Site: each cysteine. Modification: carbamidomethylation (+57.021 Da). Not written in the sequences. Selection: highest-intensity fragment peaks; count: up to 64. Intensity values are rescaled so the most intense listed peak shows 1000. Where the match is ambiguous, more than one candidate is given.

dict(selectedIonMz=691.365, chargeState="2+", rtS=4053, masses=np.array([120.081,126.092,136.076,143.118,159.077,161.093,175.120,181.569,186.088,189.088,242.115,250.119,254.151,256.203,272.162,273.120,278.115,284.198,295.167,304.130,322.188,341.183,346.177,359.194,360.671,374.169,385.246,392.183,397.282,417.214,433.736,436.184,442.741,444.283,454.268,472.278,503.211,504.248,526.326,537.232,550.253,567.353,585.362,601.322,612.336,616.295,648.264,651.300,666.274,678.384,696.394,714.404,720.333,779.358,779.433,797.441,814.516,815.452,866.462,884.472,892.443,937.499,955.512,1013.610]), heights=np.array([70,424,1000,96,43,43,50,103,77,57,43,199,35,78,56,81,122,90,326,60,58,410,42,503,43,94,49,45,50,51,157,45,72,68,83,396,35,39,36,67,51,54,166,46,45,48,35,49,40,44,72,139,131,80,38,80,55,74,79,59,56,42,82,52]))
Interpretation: STK(ac)ILETSANYL
Conf.: high, 98%
Modifications: acetylation on K3
Molecular formula: C61H100N14O22
Share of listed intensity explained: 79%
Backbone bonds with an ion: 7 of 11
Source protein: RuvB-like protein 1 (RVB1, Q03940)
Taxon: Saccharomyces cerevisiae
Measured neutral mass: 1380.715 Da
Stretches of unproven order: S1-T2, S8-N10, Y11-L12
Peak assignments:
Y immonium: 136.08
b3: 359.19
K(ac)-NH3 immonium: 126.09
b3-H2O: 341.18
b4: 472.28
y2: 295.17
int NY-CO: 250.12
b5: 585.36
b6: 714.40
int NY: 278.12
K(ac) immonium: 143.12
int TSAN: 374.17
int K(ac)I: 284.20
b4-H2O: 454.27
b9-H2O: 955.51
int SAN: 273.12
b7-H2O: 797.44
y7-H2O: 779.36
int K(ac)I-CO: 256.20
int AN: 186.09
b7: 815.45
b8-H2O²⁺: 442.74
b6-H2O: 696.39
a4: 444.28
b8-H2O: 884.47
b2: 189.09
int TK(ac): 272.16
y8-H2O: 892.44
b5-H2O: 567.35
y5-NH3: 550.25
int K(ac)IL: 397.28
int TK(ac)I: 385.25
y6-NH3: 651.30
y3-NH3: 392.18
int SANY: 436.18
int SA: 159.08
a2: 161.09
int K(ac)ILE: 526.33
int TK(ac)-H2O: 254.15

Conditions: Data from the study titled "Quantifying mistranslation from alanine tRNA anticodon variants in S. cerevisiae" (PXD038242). The sample derives from Saccharomyces cerevisiae. Sample details: material: cells; medium: medium lacking leucine and uracil. enzyme=trypsin. Instrument and fragmentation method: Orbitrap Eclipse, HCD.